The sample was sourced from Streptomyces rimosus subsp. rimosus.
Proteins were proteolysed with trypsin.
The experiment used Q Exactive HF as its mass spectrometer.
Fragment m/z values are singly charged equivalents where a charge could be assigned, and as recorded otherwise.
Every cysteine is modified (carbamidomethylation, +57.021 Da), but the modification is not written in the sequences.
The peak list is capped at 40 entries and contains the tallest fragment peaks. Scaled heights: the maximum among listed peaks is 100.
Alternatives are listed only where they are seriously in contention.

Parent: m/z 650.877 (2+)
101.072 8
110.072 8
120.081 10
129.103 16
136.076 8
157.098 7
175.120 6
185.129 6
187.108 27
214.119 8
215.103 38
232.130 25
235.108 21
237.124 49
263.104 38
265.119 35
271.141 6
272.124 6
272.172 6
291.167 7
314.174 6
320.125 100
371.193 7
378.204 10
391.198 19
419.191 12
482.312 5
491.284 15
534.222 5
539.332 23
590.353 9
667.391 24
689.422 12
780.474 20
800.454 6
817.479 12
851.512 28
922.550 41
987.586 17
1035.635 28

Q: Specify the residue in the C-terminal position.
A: K = lysine.

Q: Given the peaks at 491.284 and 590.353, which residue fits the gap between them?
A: With a residue mass of 99.068, valine (V) matches the gap of 99.069.

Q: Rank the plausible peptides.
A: DVVGLQVVTVGSK
How sure: 0.99

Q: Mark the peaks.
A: 215.10: b2 | 187.11: a2 | 987.59: y10 | 129.10: y1-H2O | 491.28: y5 | 817.48: y8 | 689.42: y7 | 590.35: y6 | 101.07: Q immonium | 291.17: y3 | 371.19: b4 | 800.45: y8-NH3 | 314.17: b3

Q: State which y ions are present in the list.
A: y3, y5, y6, y7, y8 and y10.

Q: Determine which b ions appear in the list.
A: b2, b3 and b4.

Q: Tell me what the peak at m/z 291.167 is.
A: What appears at m/z 291.167 is y3, namely the last 3 residues (GSK), charge 1+.

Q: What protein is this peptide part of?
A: Methionine synthase (metH, A0ABY3Z9Q1), residues 1034 to 1046.